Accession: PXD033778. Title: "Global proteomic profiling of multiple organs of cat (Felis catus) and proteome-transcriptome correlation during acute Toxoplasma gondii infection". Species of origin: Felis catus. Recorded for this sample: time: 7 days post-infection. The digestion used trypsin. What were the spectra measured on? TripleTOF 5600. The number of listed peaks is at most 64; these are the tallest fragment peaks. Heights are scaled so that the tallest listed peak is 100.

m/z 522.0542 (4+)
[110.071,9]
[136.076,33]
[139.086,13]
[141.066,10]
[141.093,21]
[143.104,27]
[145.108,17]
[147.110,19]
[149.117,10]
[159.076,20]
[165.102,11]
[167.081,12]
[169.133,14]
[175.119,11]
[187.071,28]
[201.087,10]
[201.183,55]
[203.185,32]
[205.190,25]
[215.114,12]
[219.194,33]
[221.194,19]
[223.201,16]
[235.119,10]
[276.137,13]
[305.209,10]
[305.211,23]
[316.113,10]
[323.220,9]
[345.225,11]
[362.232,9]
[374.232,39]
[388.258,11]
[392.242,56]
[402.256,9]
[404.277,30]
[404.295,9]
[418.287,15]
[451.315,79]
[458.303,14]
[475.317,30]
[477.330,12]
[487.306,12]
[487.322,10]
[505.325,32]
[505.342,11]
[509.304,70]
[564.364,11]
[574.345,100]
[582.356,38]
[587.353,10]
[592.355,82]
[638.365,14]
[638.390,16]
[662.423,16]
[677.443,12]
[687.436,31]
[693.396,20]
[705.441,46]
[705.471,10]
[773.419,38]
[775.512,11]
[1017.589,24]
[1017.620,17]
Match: (+304.21)-RTGAIVDVPVGEELLGR - fairly high
PTMs: an iTRAQ 8-plex tag on the N-terminus | Elemental formula: C84[13C]7H157N26[15N]O28 | Precursor error: -0.9 ppm | Intensity explained: 12% | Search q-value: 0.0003
Marked peaks: 175.119 = y(1); 215.114 = y(2)-NH3; 305.211 = tag ion; 345.225 = y(3); 402.256 = b(5)++; 509.304 = b(7)++; 587.353 = y(5); 773.419 = y(7)